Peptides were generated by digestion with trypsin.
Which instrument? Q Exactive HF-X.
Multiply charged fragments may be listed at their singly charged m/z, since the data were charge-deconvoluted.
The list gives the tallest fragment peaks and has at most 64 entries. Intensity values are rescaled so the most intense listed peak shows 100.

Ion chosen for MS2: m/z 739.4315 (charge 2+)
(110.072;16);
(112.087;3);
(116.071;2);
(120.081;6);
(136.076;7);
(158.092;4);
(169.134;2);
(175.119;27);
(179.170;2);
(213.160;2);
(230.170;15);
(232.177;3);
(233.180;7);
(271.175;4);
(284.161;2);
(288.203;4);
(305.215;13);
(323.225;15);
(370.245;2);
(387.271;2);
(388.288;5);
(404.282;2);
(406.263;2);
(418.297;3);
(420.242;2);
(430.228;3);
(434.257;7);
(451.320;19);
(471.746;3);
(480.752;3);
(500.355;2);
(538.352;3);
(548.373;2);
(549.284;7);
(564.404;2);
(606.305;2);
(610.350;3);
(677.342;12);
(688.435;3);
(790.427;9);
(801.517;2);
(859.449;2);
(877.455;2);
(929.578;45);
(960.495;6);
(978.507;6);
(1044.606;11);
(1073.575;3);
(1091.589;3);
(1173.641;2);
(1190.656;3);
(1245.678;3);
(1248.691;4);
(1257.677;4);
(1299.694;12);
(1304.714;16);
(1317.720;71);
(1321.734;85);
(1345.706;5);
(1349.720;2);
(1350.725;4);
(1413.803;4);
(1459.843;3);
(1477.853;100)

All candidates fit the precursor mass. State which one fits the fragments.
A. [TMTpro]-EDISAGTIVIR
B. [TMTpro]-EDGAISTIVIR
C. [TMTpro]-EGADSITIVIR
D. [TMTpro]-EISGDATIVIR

B; [TMTpro]-EDGAISTIVIR.

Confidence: 99%
Peak assignments: [(1477.853, "p"), (929.578, "y9"), (175.119, "y1"), (305.215, "intact tag"), (677.342, "b4"), (1044.606, "y10"), (790.427, "b5"), (434.257, "b1"), (549.284, "b2"), (960.495, "b7-H2O"), (978.507, "b7"), (158.092, "y1-NH3"), (271.175, "y2-NH3"), (288.203, "y2"), (1190.656, "b9"), (1073.575, "b8-H2O"), (112.087, "imm(R-NH3)"), (1091.589, "b8"), (688.435, "y6"), (859.449, "b6-H2O"), (406.263, "a1"), (370.245, "y3-NH3"), (877.455, "b6"), (606.305, "b3"), (500.355, "y4"), (801.517, "y7"), (387.271, "y3")]